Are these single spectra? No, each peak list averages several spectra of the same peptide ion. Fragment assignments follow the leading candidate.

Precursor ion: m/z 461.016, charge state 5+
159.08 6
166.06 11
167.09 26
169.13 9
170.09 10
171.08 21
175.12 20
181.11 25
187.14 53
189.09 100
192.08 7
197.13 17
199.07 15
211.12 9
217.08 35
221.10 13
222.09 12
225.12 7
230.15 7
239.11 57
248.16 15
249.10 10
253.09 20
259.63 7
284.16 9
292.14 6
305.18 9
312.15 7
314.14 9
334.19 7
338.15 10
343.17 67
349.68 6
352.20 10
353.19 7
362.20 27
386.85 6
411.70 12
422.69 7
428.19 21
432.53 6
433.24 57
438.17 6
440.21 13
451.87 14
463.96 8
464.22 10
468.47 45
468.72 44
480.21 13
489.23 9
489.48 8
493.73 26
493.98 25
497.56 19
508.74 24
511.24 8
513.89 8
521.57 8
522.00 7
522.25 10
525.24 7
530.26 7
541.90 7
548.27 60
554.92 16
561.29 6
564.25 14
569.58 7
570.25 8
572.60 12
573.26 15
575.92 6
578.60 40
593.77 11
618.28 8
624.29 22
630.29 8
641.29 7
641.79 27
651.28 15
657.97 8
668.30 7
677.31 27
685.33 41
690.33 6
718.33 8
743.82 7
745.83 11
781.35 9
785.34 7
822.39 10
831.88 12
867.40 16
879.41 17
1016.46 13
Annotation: 248.16 (y2) | 305.18 (y3) | 362.20 (y4) | 433.24 (y5) | 548.27 (y6) | 685.33 (y7) | 343.17 (y7^2) | 822.39 (y8) | 411.70 (y8^2) | 879.41 (y9) | 440.21 (y9^2) | 1016.46 (y10) | 508.74 (y10^2) | 573.26 (y11^2) | 641.79 (y12^2) | 428.19 (y12^3) | 677.31 (y13^2) | 451.87 (y13^3) | 745.83 (y14^2) | 497.56 (y14^3) | 781.35 (y15^2) | 831.88 (y16^2) | 554.92 (y16^3) | 867.40 (y17^2) | 578.60 (y17^3) | 624.29 (y18^3) | 657.97 (y19^3) | 217.08 (b2) | 230.15 (y2-H2O) | 530.26 (y6-H2O) | 668.30 (y7-NH3) | 564.25 (y11-H2O^2) | 199.07 (b2-H2O) | 312.15 (b3-H2O) | 189.09 (a2) | 159.08 (GT internal) | 211.12 (TH-CO internal) | 221.10 (TH-H2O internal) | 239.11 (TH internal) | 253.09 (HD internal) | 334.19 (LTH-H2O internal) | 338.15 (AHE internal) | 352.20 (LTH internal)
Putative peptide: DTLTHATAHAHEHGHHDAGGTK, confident, 99%
PTMs: none | Share of listed intensity explained: 59% | Bonds covered: 19 of 21 | Protein match: Cytochrome bo(3) ubiquinol oxidase subunit 3 (cyoC, P0ABJ3) | Position in protein: 4-25 | Organism: Escherichia coli | Residues the ladder does not order: D1-T2, T21-K22

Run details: Taxon: Escherichia coli. These are HCD spectra.